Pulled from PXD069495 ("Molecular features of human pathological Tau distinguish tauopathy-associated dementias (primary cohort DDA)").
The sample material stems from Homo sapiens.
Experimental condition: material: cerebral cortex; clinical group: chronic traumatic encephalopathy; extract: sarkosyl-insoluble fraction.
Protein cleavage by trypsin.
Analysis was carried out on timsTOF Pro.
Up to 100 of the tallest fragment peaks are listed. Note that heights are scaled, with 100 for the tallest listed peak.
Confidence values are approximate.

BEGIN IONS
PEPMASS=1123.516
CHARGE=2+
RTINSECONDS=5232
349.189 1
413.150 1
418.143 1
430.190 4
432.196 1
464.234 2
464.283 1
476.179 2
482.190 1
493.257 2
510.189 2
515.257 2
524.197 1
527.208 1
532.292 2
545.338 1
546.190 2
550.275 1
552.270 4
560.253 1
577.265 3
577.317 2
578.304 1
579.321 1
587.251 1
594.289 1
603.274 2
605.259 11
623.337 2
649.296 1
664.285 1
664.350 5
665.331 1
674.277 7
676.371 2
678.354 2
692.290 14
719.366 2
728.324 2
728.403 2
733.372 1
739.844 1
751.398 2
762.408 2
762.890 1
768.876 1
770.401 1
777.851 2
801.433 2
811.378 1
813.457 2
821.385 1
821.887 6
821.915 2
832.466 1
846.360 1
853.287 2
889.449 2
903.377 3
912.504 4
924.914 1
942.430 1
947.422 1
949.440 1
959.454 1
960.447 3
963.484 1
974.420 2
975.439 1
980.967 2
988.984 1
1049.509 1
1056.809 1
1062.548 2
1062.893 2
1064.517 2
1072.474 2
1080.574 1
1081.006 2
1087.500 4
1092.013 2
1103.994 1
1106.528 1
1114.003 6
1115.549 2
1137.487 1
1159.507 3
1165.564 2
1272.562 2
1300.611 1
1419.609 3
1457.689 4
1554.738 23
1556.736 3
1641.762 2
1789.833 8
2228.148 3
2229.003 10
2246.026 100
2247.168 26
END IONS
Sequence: DGDGIFSPGGAISNMYSIM(+15.99)AAR, probability 99%
PTMs: oxidation on M19
Molecular formula: C95H148N26O33S2
Explained intensity: 50%
Cleavages seen: 12 of 21
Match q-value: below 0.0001
Stretches of unproven order: D1-F6, N14-M15, M19-R22
Peaks accounted for: 464.234 (y4), 577.317 (y5), 587.251 (b6-H2O), 605.259 (b6), 664.350 (y6), 674.277 (b7-H2O), 692.290 (b7), 768.876 (y15-H2O^2), 821.385 (y16^2), 846.360 (b9), 903.377 (b10), 974.420 (b11), 1072.474 (y9), 1087.500 (b12), 1159.507 (y10), 1419.609 (b15), 1457.689 (y14), 1554.738 (y15), 1641.762 (y16), 2246.026 (p)